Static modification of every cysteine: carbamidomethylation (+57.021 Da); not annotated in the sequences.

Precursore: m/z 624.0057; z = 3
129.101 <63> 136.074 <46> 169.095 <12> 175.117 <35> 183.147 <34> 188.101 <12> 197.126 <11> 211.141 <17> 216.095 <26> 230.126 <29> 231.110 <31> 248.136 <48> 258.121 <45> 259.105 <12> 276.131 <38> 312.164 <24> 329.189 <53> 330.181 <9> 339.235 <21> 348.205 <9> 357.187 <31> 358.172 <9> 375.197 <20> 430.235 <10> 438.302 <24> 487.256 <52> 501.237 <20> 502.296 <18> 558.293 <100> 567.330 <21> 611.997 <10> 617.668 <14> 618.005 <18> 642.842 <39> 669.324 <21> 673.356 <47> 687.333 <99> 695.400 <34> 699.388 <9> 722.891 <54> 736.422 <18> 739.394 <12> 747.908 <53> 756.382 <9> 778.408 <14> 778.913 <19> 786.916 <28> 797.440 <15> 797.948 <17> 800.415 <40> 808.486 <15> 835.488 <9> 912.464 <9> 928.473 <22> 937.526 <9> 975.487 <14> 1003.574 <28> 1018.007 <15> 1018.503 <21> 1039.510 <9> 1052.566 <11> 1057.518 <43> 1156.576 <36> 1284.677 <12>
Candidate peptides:
1. QFVPIKVEQIEAGTPGR with an M+1 precursor, 90%
PTMs: none; Elemental formula: C84H137N23O25; Bonds covered: 14 of 16; Source protein: Thioredoxin reductase 1, cytoplasmic (TXNRD1, Q16881); Protein positions: 400-416; Protein's organism: Homo sapiens
Fragment matches:
175.12 → y1
329.19 → y3
430.24 → y4
487.26 → y5
558.29 → y6
687.33 → y7
800.42 → y8
928.47 → y9
1057.52 → y10
1156.58 → y11
1284.68 → y12
642.84 → y12^2+
699.39 → y13^2+
747.91 → y14^2+
797.44 → y15^2+
276.13 → b2
375.20 → b3
312.16 → y3-NH3
669.32 → y7-H2O
1039.51 → y10-H2O
739.39 → y14-NH3^2+
258.12 → b2-H2O
259.11 → b2-NH3
357.19 → b3-H2O
358.17 → b3-NH3
1052.57 → b9-NH3
248.14 → a2
617.67 → p-H2O^3+
183.15 → int PI-CO
197.13 → int VP
211.14 → int PI
339.24 → int PIK
438.30 → int VPIK
695.40 → int PIKVEQ
618.01 → p-H2O^3+ iso1
797.95 → y15^2+ iso1

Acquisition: The specimen is from Homo sapiens. Experimental condition: strain: HCA2-hTert; material: primary fibroblasts; genotype: wild type; treatment: heavy SILAC labeling (13C6 Arg, 13C6 Lys); time: 4 days of labeling; medium: SILAC MEM with 15% dialyzed FBS; setting: confluent quiescent culture; fraction: 5. Protease used: trypsin. Fragmentation type: HCD.